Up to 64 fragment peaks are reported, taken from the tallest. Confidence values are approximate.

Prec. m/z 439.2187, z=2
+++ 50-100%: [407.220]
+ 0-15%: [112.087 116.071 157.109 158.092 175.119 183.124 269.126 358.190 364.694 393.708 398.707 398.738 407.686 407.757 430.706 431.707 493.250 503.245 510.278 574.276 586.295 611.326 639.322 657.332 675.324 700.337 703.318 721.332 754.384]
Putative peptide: RAM[+15.9949]QAER
Confidence: good, 90%
Modified residues: oxidation on M3
Molecular formula: C33H60N14O12S
Mass error: -0.8 ppm
Share of listed intensity explained: 73%
Cleavages seen: 4 of 6
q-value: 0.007
Protein match: Cell division protein FtsZ (ftsZ, A0A857DJR7)
Species: Dehalobacter restrictus
Residues whose order the peaks leave open: A2-Q4
Peak labels: parent-CH4SO²⁺ at 407.220, y1 at 175.119, b6-CH4SO at 639.322, y6-CH4SO at 657.332, immonium R-NH3 at 112.087, parent-NH3²⁺ at 430.706, b6 at 703.318, y6 at 721.332, y5-CH4SO at 586.295, y1-H2O at 157.109, y1-NH3 at 158.092, b5-CH4SO at 510.278, a6 at 675.324, b4 at 503.245, b5 at 574.276

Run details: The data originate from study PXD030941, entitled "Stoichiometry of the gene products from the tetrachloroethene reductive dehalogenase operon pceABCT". The analysed material came from Dehalobacter restrictus. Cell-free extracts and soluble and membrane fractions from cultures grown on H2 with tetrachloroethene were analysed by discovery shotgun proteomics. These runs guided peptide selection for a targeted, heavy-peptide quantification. For digestion, trypsin was used. Recorded with HCD fragmentation (instrument: Orbitrap Exploris 480).